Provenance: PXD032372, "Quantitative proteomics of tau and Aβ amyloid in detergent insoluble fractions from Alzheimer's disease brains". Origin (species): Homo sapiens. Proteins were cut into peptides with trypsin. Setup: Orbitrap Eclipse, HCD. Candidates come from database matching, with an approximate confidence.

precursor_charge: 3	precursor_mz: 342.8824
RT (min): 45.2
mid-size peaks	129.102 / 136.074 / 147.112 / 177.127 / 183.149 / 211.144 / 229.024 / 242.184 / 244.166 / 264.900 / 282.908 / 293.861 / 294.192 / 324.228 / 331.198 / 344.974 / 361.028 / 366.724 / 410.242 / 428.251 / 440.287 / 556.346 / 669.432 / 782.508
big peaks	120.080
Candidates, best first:
- FPLLKPSPK (confident)
Mods: none
Calculated mass: 1025.6274 Da
Matched intensity: 78%
Backbone bonds with an ion: 8 of 8
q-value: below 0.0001
Protein match: Isoleucine--tRNA ligase, mitochondrial (IARS2, Q9NSE4)
Neutral mass: 1025.625 Da
Fragment annotation: immonium F 120.080, y1-H2O 129.102, y4 428.251, y8++ 440.287, int PL-CO 183.149, y8+++ 293.861, y2 244.166, y6 669.432, y5 556.346, int PL 211.144, y7 782.508, int PLL 324.228, int LK 242.184, y1 147.112, y4-H2O 410.242, y3 331.198